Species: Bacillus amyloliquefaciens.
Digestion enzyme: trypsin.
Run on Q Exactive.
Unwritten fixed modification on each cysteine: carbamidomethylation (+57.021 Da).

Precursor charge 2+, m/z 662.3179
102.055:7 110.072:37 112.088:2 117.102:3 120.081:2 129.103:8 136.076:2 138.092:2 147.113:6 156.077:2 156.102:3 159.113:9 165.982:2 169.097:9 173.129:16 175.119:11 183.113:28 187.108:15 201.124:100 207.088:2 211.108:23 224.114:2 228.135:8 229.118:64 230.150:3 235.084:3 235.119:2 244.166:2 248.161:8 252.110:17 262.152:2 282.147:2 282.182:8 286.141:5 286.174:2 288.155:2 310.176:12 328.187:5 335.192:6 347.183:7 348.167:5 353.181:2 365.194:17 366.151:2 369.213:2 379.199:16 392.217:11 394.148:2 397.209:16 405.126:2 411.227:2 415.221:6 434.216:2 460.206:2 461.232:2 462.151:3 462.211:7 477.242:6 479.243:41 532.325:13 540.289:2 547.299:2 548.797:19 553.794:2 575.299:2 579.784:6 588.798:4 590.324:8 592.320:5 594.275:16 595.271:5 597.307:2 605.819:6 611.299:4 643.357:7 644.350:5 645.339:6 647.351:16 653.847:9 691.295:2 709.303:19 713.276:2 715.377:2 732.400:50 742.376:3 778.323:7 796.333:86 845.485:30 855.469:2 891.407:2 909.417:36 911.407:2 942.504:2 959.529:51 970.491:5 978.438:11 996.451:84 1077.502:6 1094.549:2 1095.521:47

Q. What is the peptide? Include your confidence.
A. EVVSLSDDSGSTK, probability 0.99

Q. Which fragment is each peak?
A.
- y_1, 147.113
- y_2, 248.161
- y_3, 335.192
- y_4, 392.217
- y_5, 479.243
- y_6, 594.275
- y_7, 709.303
- y_8, 796.333
- y_9, 909.417
- y_10, 996.451
- y_11, 1095.521
- b_2, 229.118
- b_3, 328.187
- b_4, 415.221
- y_1-H2O, 129.103
- y_2-H2O, 230.150
- y_5-H2O, 461.232
- y_7-H2O, 691.295
- y_8-H2O, 778.323
- y_9-H2O, 891.407
- y_10-H2O, 978.438
- y_11-H2O, 1077.502
- y_12-H2O(2+), 588.798
- b_2-H2O, 211.108
- b_3-H2O, 310.176
- b_4-H2O, 397.209
- a_1, 102.055
- a_2, 201.124
- internal VS-CO, 159.113
- internal VS-H2O, 169.097
- internal VS, 187.108
- internal SLS, 288.155
- internal SDDS, 405.126

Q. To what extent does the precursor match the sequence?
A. Calculation gives m/z 662.3174, hence an error of +0.8 ppm.

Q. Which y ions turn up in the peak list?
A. y1, y2, y3, y4, y5, y6, y7, y8, y9, y10 and y11.

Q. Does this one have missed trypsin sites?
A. No missed cleavages.